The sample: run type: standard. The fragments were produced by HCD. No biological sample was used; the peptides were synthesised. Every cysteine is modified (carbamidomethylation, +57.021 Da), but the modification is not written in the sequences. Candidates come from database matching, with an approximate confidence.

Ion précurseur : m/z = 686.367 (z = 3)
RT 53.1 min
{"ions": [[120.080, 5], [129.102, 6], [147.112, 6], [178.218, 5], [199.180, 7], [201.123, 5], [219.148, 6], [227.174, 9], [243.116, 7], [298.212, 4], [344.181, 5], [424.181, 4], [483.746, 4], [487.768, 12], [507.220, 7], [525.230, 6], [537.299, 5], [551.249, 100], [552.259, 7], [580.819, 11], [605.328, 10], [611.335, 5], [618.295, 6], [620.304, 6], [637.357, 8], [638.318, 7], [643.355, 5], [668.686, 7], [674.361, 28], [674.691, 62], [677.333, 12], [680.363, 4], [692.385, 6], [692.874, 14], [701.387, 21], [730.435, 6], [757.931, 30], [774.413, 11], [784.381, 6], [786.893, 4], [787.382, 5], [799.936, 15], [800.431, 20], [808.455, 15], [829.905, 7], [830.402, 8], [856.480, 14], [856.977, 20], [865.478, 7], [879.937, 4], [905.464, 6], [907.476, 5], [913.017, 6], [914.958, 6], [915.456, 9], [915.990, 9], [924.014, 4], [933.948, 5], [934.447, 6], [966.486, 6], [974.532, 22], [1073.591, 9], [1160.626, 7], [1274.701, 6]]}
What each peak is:
  147.112 y1
  774.413 y6
  974.532 y8
  487.768 y8^2+
  1073.591 y9
  537.299 y9^2+
  1160.626 y10
  580.819 y10^2+
  637.357 y11^2+
  701.387 y12^2+
  757.931 y13^2+
  808.455 y14^2+
  865.478 y15^2+
  915.990 y16^2+
  643.355 y17^3+
  784.381 b7
  129.102 y1-18
  692.385 y12-18^2+
  692.874 y12-17^2+
  799.936 y14-17^2+
  856.480 y15-18^2+
  907.476 y16-17^2+
  424.181 b4-18
  525.230 b5-18
  638.318 b6-18
  966.486 b9-18
  680.363 prec-18^3+
  201.123 internal IS
  344.181 internal LTE
  120.080 imm(F)
  800.431 y14-17^2+ isotope
  856.977 y15-18^2+ isotope
Best hit: EPTNTIQISVSLTEHFLK
ID confidence: 0.99
PTMs: none; Chemical formula: C92H149N23O30; Monoisotopic mass: 2056.0841 Da; Share of listed intensity explained: 46%; Bonds covered: 12 of 17; Measured neutral mass: 2056.079 Da; Residues whose order the peaks leave open: S11-L12, T13-L17